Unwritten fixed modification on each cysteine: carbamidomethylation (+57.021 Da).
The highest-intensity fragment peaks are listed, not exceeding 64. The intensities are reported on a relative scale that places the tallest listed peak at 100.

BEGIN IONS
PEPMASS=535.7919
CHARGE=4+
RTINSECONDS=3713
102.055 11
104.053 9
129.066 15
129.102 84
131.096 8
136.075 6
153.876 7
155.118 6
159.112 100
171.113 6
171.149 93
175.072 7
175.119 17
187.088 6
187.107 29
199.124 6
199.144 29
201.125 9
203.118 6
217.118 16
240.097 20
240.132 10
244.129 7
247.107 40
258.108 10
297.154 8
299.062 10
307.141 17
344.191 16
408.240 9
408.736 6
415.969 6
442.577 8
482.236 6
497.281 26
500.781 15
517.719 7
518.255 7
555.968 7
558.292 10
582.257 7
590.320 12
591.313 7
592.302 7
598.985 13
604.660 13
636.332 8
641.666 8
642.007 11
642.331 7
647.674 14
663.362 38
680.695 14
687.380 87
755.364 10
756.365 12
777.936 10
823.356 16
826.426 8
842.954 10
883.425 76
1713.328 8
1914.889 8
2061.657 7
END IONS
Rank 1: VVEQETKPIDGQKPGTSGLR at M+1, 98%
Mods: none | Monoisotopic mass: 2138.1331 Da | Bonds covered: 12 of 19 | Protein: phosphoglucomutase (alpha-D-glucose-1,6-bisphosphate-dependent) (LOC112277516, A9T5H0) | Order not shown by the fragments: Q4-E5, T6-K7, P8-I9, G11-Q12, G15-S17, G18-L19
Assignments:
imm E: 102.055
a_2: 171.149
y_1: 175.119
b_2: 199.144
y_7(2+): 344.191
y_8(2+): 408.240
y_13(3+): 442.577
y_10(2+): 500.781
y_11(2+): 558.292
y_6: 590.320
b_17(3+): 598.985
y_17(3+): 604.660
y_18(3+): 647.674
y_13(2+): 663.362
y_19(3+): 680.695
y_7: 687.380
y_15(2+): 777.936

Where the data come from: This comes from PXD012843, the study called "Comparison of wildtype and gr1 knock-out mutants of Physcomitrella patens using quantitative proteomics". Species sampled: Physcomitrium patens. Conditions of this sample: material: protonema; treatment: low light; mixed genotypes: wild type background (plastid roGFP2 sensor line) and gr1 knockout. Proteolytic enzyme: trypsin. Fragment spectra were generated by HCD and measured on Q Exactive.